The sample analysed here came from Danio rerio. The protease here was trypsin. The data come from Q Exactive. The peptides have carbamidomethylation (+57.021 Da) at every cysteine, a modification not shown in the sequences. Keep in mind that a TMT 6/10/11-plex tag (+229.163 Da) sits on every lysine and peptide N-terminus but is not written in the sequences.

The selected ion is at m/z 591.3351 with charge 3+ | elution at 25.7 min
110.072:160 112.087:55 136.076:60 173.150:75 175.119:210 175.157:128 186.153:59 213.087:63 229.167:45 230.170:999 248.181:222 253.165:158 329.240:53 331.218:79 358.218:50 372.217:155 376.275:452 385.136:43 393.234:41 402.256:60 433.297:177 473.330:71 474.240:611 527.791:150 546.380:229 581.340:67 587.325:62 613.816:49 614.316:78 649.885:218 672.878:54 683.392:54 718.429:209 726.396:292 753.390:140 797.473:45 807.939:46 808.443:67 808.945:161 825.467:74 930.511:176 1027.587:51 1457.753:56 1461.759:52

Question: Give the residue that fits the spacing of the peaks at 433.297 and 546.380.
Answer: Difference 113.083, in line with leucine or isoleucine (L/I) (residue mass 113.084).

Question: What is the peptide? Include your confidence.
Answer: EDLRVPDGDLGK
How sure: firm, 99%
Other candidates: none found

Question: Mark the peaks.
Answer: 376.275 y1, 433.297 y2, 546.380 y3, 718.429 y5, 930.511 y7, 649.885 y10(2+), 474.240 b2, 587.325 b3, 372.217 b4(2+), 527.791 b7(2+), 613.816 b9(2+), 726.396 b4-NH3, 825.467 b5-NH3, 331.218 a1, 213.087 int. PD, 385.136 int. PDGD, 112.087 Imm-R-NH3, 230.170 cleaved tag